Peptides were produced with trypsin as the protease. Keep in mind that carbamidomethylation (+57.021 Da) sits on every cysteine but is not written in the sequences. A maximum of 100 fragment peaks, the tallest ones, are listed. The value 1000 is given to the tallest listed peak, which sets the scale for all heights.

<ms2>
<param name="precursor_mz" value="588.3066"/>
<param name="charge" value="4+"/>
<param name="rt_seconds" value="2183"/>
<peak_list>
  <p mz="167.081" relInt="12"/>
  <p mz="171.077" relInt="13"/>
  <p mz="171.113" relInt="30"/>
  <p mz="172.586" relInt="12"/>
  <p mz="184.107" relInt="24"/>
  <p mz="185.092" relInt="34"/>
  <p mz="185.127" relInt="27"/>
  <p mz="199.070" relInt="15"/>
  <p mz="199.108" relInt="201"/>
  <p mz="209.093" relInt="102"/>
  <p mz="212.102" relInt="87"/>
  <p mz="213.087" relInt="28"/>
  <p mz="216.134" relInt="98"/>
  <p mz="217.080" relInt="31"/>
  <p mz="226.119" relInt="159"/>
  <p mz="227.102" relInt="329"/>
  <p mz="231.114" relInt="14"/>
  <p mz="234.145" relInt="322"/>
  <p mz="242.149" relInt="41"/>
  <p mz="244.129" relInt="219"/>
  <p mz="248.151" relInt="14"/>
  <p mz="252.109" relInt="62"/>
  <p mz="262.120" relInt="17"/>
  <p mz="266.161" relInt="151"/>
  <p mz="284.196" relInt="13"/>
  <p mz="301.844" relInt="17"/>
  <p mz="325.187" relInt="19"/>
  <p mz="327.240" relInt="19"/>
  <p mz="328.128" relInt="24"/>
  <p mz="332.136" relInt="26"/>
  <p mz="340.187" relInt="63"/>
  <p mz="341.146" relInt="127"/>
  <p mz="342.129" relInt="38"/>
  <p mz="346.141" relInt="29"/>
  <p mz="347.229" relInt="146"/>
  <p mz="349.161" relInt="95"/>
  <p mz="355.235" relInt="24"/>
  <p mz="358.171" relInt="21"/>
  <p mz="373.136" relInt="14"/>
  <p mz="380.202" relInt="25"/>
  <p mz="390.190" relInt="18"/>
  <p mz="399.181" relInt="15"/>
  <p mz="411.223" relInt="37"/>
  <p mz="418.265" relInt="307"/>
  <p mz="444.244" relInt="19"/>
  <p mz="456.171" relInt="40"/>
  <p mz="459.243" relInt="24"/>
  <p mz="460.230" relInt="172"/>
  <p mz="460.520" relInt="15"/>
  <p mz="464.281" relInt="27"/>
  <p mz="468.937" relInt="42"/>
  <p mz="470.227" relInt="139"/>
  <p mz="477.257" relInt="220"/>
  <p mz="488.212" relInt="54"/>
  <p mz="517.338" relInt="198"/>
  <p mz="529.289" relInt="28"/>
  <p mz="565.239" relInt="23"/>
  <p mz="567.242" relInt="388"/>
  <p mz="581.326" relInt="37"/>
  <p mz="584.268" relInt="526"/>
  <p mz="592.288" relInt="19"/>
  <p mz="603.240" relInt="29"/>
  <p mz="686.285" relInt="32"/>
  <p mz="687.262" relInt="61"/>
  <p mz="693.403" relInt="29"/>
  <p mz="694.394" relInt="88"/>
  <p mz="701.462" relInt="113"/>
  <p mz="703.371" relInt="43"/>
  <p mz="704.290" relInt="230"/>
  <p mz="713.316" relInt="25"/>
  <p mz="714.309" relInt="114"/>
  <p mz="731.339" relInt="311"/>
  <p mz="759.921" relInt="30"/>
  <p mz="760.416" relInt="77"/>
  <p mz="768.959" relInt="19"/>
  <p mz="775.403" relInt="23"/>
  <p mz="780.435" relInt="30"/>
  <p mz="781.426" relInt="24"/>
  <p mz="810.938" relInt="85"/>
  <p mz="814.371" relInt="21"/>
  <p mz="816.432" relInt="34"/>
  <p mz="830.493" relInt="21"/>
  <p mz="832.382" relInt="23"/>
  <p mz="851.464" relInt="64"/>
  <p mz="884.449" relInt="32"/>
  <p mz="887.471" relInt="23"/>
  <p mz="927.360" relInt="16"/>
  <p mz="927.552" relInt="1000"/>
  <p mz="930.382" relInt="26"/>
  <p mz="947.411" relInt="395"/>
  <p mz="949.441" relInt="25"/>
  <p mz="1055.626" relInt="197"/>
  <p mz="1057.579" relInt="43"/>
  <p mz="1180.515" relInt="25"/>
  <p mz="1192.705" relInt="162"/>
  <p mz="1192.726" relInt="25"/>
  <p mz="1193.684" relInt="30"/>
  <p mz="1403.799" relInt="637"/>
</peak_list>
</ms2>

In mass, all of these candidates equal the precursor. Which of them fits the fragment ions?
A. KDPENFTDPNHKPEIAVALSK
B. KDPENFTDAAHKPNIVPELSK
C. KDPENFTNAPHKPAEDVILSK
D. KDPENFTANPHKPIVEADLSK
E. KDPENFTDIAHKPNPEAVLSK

The answer is A. The b and y ions that match come to 17 for A, 10 for B, 9 for C, 8 for D and 11 for E.

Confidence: 0.99
Peak identities:
ion	m/z
y9	927.552
y13	1403.799
b5	584.268
b8	947.411
b5-NH3	567.242
b2-NH3	227.102
y2	234.145
b6	731.339
y4	418.265
int PENFTD	704.290
int PNHK	477.257
b2	244.129
y5	517.338
y11	1192.705
b2-H2O	226.119
int HK	266.161
y3	347.229
b4	470.227
int PEN	341.146
b6-NH3	714.309
y7	701.462
a2	216.134
int PNH	349.161
int PN	212.102
int PEI	340.187
int NH	252.109
int PENF	488.212
int AVA	242.149
int DPEN	456.171
int DPE	342.129
int PEIA	411.223
int PEIAVA	581.326
int DP-CO	185.092
int TD	217.080
int AV	171.113
y14(2+)	759.921
y13-H2O(2+)	693.403
int DP	213.087
y9(2+)	464.281
int IA	185.127
b8-NH3	930.382
int NHK	380.202
b6-H2O	713.316
int PN-CO	184.107
int IAVA	355.235
b7	832.382
b7-H2O	814.371
y8	830.493
int NF	262.120
int TD-H2O	199.070
int IAV	284.196